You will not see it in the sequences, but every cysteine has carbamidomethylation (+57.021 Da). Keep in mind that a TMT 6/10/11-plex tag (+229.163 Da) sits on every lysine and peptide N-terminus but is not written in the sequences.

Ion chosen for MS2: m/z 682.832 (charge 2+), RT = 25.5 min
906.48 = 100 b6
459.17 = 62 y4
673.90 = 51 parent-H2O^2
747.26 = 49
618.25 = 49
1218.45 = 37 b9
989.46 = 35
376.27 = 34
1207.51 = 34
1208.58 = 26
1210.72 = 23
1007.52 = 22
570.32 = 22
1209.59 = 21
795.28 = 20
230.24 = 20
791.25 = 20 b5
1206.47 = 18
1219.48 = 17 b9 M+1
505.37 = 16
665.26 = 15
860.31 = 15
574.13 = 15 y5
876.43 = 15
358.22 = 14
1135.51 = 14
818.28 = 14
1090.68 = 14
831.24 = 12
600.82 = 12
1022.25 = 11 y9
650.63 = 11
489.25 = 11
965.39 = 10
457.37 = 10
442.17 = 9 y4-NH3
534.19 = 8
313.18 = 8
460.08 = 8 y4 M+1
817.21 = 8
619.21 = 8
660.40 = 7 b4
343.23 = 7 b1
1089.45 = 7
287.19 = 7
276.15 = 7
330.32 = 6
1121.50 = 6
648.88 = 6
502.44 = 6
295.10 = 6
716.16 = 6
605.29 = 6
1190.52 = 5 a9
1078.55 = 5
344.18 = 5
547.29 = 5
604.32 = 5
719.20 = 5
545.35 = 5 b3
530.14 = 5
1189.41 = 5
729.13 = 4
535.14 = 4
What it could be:
  LTTDMDPSQQ [99%]
Mods: only the fixed ones
Theoretical neutral mass: 1363.6492 Da
Share of listed intensity explained: 34%
Bonds covered: 6 of 9
Protein: Intersectin-1 (ITSN1, Q15811)
Residues: 1211-1220
Measured neutral mass: 1363.649 Da
Residues the ladder does not order: P7-Q9

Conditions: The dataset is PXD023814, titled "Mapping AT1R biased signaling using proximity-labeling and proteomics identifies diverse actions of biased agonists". Derived from Homo sapiens. Conditions of this sample: material: cells (streptavidin-enriched proximity-labeled proteins); genotype: doxycycline-inducible AT1R-APEX overexpression; extract: biotin-streptavidin enrichment; method: TMT multiplexed labeling, Orbitrap. Proteolysis: trypsin. Tandem mass spectra were obtained by CID. Expect fragment mass errors of up to 0.5 m/z.